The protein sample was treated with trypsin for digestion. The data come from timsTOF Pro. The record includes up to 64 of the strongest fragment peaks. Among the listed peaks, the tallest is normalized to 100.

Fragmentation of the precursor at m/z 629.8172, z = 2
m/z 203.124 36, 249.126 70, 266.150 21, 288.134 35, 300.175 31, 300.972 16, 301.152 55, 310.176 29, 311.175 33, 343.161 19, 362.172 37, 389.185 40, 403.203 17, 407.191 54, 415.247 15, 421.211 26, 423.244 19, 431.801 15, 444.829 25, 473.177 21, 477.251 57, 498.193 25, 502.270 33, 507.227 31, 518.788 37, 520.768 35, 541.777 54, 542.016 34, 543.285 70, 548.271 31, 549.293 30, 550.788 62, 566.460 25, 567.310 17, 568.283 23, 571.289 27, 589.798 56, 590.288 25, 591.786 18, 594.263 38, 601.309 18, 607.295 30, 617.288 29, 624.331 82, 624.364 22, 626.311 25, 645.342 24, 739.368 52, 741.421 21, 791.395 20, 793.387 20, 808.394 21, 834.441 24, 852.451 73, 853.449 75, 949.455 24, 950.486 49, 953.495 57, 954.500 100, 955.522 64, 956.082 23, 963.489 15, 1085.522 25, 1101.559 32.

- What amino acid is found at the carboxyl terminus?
  K, lysine.

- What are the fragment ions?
  310.18 is y2 +YK; 567.31 is y4 +KE; 624.33 is y5 +G; 739.37 is y6 +D; 852.45 is y7 +L; 953.50 is y8 +T; 477.25 is y8++; 550.79 is y9++ +F; 601.31 is y10++ +T; 407.19 is b4; 949.46 is b9; 421.21 is y3-H2O; 549.29 is y4-H2O; 834.44 is y7-H2O; 541.78 is y9-H2O++; 288.13 is b3-H2O; 389.19 is b4-H2O; 502.27 is b5-H2O; 617.29 is b6-H2O; 301.15 is int DGK; 853.45 is y7 13C

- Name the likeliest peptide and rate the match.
  - GTFTLDGKEYK [0.99]

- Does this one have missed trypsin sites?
  The count is 1, after K8.

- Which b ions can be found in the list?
  b4 and b9.

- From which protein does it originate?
  Galactose mutarotase (GALM, A0AC11DLY0), residues 86 to 96; number of other genes with the same peptide: 1.